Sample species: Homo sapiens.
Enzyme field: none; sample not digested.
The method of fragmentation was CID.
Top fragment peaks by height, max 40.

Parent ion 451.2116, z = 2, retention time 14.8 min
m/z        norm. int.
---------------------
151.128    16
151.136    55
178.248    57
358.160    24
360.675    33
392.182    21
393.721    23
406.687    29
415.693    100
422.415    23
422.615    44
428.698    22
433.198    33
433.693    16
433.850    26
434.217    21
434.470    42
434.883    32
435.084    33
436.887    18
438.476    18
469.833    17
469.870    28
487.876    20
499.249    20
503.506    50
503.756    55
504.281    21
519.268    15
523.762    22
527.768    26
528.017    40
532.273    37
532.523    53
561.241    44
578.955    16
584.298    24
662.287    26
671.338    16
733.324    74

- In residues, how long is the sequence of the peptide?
  Peptide length = 9 residues.

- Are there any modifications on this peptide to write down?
  No modifications to list.

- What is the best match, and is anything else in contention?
  APATGAHNY
Assignment confidence: high
Alternative assignments: none in contention

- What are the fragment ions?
  358.160 (y7-H2O++), 360.675 (b8++), 406.687 (y8-H2O++), 415.693 (y8++), 561.241 (y5), 662.287 (y6), 733.324 (y7)

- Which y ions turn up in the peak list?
  y5, y6, y7 and y8.

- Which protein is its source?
  U5 small nuclear ribonucleoprotein 200 kDa helicase (SNRNP200, O75643), residues 2096 to 2104.

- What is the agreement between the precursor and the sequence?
  We calculate m/z 451.2118, so the error is -0.4 ppm.

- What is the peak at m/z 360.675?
  m/z 360.675 represents b8++, namely the first 8 residues (APATGAHN), charge 2+.